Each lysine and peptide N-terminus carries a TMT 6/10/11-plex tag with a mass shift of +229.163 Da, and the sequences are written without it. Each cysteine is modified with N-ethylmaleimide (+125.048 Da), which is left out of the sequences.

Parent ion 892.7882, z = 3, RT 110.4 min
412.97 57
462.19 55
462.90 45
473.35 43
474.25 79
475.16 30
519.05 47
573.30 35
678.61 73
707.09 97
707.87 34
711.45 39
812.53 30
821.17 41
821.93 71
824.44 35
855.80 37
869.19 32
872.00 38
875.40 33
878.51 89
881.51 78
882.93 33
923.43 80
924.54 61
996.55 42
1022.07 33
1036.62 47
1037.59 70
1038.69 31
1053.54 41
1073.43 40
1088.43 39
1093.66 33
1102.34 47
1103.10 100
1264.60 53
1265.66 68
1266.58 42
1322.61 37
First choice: SPPTVLVICGPGNN(deam)GGDGLVCAR
Probability correct: 0.65
Alternatives: SPPTVLVICGPGN(deam)NGGDGLVCAR (confidence 0.15); something else (confidence 0.20)
Same sequence; the site is what is uncertain.
Assignments for the leading candidate:
y3	474.25
y3 M+1	475.16
y4	573.30
y13++	678.61
y14++	707.09
b5	711.45
y15++	821.17
b6	824.44
b15++	881.51
b7	923.43
b7 M+1	924.54
b8	1036.62
b20++	1102.34
b9	1264.60

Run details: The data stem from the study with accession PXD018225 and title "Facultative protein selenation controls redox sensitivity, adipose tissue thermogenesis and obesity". Organism of origin: Mus musculus. Protease: trypsin. Spectra were acquired by CID fragmentation; the instrument was LTQ Orbitrap Velos. Fragments were measured at unit resolution, so match them within 0.5 m/z.